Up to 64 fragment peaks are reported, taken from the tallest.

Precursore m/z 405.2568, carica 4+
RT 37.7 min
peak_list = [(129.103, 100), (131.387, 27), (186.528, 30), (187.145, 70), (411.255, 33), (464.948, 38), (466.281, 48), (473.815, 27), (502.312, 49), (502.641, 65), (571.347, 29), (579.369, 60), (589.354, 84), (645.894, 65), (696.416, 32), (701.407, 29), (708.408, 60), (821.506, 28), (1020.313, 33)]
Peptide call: ILTLKEVIELYKR (prob. 0.99)
Mods: none; Molecular formula: C76H132N18O20; Monoisotopic mass: 1616.9865 Da; Precursor mass error: +7.1 ppm; Share of listed intensity explained: 51%; Cleavages seen: 8 of 12; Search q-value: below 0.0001; Protein match: 1,3-propanediol dehydrogenase (DEACI_0773, A0A8S0VVU0); Protein's organism: Acididesulfobacillus acetoxydans; Order not shown by the fragments: K5-V7, Y11-R13
Matched peaks:
- y_9++, 589.354
- y_10++, 645.894
- y_5+, 708.408
- y_4+, 579.369
- y_12+++, 502.312
- y_3+, 466.281
- y_6++, 411.255
- y_11++, 696.416
- y_6+, 821.506

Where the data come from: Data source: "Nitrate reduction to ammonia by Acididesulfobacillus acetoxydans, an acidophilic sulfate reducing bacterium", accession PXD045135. Organism: Acididesulfobacillus acetoxydans. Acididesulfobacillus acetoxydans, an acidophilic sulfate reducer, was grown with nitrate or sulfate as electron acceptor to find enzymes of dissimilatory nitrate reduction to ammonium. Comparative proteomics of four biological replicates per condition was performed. Conditions of this sample: strain: DSM 29876; material: cells; medium: anoxic basal medium with glycerol and yeast extract; time: mid-exponential phase; treatment: nitrate as electron acceptor (20 mM nitrate). Protease: trypsin. Instrument: Orbitrap Exploris 480, HCD.